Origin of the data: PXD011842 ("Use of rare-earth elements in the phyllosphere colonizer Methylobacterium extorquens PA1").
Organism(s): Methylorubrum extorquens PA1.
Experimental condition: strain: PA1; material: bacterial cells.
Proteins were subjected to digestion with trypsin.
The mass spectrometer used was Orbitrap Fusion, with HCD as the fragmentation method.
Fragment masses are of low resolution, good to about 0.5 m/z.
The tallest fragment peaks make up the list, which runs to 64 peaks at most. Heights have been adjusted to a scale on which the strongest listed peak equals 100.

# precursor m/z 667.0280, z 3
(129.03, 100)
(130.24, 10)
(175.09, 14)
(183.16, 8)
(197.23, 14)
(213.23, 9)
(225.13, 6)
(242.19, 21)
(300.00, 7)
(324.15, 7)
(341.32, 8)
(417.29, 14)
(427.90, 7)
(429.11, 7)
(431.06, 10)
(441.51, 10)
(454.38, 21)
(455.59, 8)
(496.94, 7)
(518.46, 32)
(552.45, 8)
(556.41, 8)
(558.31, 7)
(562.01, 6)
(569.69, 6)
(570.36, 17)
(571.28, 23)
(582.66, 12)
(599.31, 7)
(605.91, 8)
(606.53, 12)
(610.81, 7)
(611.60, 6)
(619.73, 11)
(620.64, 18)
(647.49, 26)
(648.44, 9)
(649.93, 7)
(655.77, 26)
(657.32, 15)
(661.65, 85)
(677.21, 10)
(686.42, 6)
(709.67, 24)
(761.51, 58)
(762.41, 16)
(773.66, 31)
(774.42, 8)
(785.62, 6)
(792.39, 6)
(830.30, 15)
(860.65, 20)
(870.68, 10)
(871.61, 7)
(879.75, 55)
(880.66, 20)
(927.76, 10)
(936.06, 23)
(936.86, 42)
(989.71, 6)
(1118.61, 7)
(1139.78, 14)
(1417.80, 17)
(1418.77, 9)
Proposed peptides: {"KLVLKPSDEEVNETLER": "near certain, 99%"}
PTMs: none | Chemical formula: C86H147N23O31 | Mass error: -0.6 ppm | Share of listed intensity explained: 50% | Protein match: Trigger factor (tig, A9W5F4) | Position in protein: 137-153
Peak annotations:
ion	m/z
y1	175.09
b2-17	225.13
b2	242.19
b3	341.32
y3	417.29
y7^2+	431.06
b8^2+	441.51
b4	454.38
b9-18^2+	496.94
y4	518.46
b10^2+	570.36
b5	582.66
y5	647.49
y5 iso1	648.44
b12^2+	677.21
y12^2+	709.67
y6	761.51
y6 iso1	762.41
y13^2+	773.66
b14^2+	792.39
y14^2+	830.30
y7	860.65
y15-18^2+	870.68
y15^2+	879.75
y16^2+	936.06
y8	989.71
y9	1118.61
b10	1139.78
y12	1417.80
y12 iso1	1418.77